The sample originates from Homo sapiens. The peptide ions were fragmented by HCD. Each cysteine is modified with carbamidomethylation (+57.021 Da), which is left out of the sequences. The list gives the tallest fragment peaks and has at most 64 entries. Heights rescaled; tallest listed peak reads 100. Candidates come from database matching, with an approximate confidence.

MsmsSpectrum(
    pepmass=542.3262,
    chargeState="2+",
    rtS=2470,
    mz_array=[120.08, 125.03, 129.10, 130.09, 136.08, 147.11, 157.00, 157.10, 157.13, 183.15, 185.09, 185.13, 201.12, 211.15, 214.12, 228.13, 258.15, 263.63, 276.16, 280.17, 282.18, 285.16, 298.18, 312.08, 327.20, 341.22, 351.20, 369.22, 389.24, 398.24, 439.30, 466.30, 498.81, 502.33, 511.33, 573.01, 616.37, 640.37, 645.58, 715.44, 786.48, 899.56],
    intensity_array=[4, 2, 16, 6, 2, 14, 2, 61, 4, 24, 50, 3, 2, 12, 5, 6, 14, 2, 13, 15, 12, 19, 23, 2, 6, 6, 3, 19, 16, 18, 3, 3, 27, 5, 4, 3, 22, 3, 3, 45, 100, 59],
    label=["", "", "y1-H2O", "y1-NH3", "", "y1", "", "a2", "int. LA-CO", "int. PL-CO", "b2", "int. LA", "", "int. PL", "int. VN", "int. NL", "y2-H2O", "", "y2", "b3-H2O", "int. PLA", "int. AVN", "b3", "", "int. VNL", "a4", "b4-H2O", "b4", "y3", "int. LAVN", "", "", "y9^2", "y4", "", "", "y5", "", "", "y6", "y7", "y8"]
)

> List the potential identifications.
1. SPLAVNLLEK: very strong, 99%

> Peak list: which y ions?
y1, y2, y3, y4, y5, y6, y7, y8 and y9.

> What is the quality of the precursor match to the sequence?
The error is +4.0 ppm, given a calculated m/z of 542.3241.

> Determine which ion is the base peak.
m/z 786.48: y7, the last 7 residues (AVNLLEK), charge 1+.